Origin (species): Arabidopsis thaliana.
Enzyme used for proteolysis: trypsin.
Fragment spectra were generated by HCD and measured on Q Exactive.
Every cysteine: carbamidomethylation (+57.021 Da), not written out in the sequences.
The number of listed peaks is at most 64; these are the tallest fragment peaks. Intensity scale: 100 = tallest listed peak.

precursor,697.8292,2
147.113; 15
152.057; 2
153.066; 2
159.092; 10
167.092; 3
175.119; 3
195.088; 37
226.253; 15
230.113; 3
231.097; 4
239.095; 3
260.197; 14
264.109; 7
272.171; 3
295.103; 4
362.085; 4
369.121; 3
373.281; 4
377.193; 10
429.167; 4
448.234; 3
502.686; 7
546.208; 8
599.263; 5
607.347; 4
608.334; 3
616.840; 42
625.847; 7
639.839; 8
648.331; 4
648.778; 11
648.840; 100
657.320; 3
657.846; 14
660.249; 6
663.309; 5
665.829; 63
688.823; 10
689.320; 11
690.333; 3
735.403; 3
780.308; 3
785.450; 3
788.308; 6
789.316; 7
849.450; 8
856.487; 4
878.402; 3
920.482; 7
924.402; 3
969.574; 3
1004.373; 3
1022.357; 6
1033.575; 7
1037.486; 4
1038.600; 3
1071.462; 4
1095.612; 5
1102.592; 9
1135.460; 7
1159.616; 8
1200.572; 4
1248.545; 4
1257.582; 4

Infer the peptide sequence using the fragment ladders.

Precursor: m/z 697.8292; charge: 2+; neutral mass: 1393.644 Da.

From a start of water plus a proton (19.018), the y ions read from the C-terminal end:
y1 147.113: +128.095 = K
y2 260.197: +113.084 = L/I
y3 373.281: +113.084 = L/I
y5 607.347: +234.066 = a gap (could be M(+15.99) + S, in either order)
y6 735.403: +128.056 = Q
y7 849.450: +114.047 = N
y8 920.482: +71.032 = A
y9 1033.575: +113.093 = L/I
y10 1200.572: +166.997 = S(+79.97)
y11 1257.582: +57.010 = G
MH+ - last y ion: 137.07 = H

From the N-terminus, the b series, with one proton (1.007) as its origin:
b2 195.088: +194.081 = a gap (could be G + H, in either order)
b3 362.085: +166.997 = S(+79.97)
b5 546.208: +184.123 = a gap (could be A + L/I, in either order)
b6 660.249: +114.041 = N
b7 788.308: +128.059 = Q
b? 1135.460: +347.152 = a stretch of undetermined residues
b? 1248.545: +113.085 = L/I
The last b ion falls 128.10 short of MH+ minus water, which corresponds to K

Sequence with mass gaps: HGS[Phospho]LANQ[gap 234.066]LLK. L = Leu or Ile.

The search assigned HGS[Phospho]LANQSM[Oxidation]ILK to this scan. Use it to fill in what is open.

SM[Oxidation] accounts for the 234.066 gap (calc. 234.067).
Peptide mass: 1393.643 Da (calculated).

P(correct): 99%
Fragment matches: y1 at 147.113, y2 at 260.197, y3 at 373.281, y5 at 607.347, y6 at 735.403, y7 at 849.450, y8 at 920.482, y9 at 1033.575, y10 at 1200.572, y11 at 1257.582, b2 at 195.088, b3 at 362.085, b5 at 546.208, b6 at 660.249, b7 at 788.308, b10 at 1135.460, b11 at 1248.545, y7-64 at 785.450, y8-64 at 856.487, y9-64 at 969.574, y10-98 at 1102.592, y11-98 at 1159.616, b3-98 at 264.109, b4-98 at 377.193, b5-98 at 448.234, b7-98 at 690.333, b8-18(2+) at 429.167, b9-98 at 924.402, b9-18 at 1004.373, b9-18(2+) at 502.686, b10-98 at 1037.486, b10-64 at 1071.462, a2 at 167.092, parent-98(2+) at 648.840, parent-64(2+) at 665.829, parent-18(2+) at 688.823, parent-17(2+) at 689.320